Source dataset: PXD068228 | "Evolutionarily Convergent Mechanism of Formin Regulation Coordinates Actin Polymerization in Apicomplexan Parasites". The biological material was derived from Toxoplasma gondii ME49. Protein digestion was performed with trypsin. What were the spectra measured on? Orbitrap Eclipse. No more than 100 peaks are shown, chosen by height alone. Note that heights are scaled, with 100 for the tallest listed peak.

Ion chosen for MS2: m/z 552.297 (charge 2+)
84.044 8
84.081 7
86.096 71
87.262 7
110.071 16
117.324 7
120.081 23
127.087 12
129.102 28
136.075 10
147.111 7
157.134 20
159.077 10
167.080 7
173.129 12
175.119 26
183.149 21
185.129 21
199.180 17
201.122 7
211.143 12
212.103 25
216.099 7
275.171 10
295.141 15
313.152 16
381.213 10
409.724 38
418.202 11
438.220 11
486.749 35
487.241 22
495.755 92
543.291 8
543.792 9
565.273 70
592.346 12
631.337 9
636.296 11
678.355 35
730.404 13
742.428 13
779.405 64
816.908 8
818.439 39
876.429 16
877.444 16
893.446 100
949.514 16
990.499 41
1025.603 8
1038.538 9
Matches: {"LPNTIFNER": "near certain, 99%"}
Mods: none
Formula: C49H78N14O15
Calculated monoisotopic mass: 1102.5771 Da
Cleavages seen: 7 of 8
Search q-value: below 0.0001
Protein match: C2 domain-containing protein (TGME49_203240, S8GE76)
Species: Toxoplasma gondii
Precursor neutral mass: 1102.579 Da
What each peak is: y7 = 893.446, y8 2+ = 495.755, imm(L/I) = 86.096, y4 = 565.273, y6 = 779.405, y8 = 990.499, y5 = 678.355, y8-H2O 2+ = 486.749, y1 = 175.119, internal-PN = 212.103, imm(F) = 120.081, y8-NH3 2+ = 487.241, a2 = 183.149, internal-PNT = 313.152, internal-PNT-H2O = 295.141, b2 = 211.143, y7-H2O 2+ = 438.220, y3 = 418.202, parent-H2O 2+ isotope = 543.792, parent-H2O 2+ = 543.291, imm(E-H2O) = 84.044, internal-NT = 216.099